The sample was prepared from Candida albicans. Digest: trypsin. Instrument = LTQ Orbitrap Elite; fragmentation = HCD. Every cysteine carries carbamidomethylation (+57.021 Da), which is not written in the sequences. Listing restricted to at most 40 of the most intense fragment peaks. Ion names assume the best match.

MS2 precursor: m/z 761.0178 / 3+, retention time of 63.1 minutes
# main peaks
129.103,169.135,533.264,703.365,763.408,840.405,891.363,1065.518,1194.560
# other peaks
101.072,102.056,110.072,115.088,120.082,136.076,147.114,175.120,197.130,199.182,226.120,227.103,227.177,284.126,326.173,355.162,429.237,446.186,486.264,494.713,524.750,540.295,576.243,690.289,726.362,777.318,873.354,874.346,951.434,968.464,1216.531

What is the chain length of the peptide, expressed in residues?
It contains 20 residues.

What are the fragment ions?
175.120 [y1], 540.295 [y4], 726.362 [y6], 840.405 [y7], 968.464 [y8], 1065.518 [y9], 533.264 [y9^2], 1194.560 [y10], 576.243 [b5], 690.289 [b6], 777.318 [b7], 891.363 [b8], 446.186 [b8^2], 494.713 [b9^2], 1216.531 [b11], 951.434 [y8-NH3], 524.750 [y9-NH3^2], 873.354 [b8-H2O], 874.346 [b8-NH3], 169.135 [internal PV-CO], 197.130 [internal PV], 226.120 [internal PQ], 227.103 [internal EP], 326.173 [internal PVE], 355.162 [internal EPQ], 101.072 [imm(Q)], 102.056 [imm(E)], 110.072 [imm(H)], 120.082 [imm(F)], 136.076 [imm(Y)]

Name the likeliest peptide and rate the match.
SSTYHNSNPVEPQNGEFFAR (confident)

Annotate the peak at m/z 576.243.
m/z 576.243, ion b5, the first 5 residues (SSTYH), charge 1+.

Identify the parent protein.
Mitochondrial 37S ribosomal protein YMR31 (CAALFM_C502190CA, A0A1D8PND4), residues 49 to 68.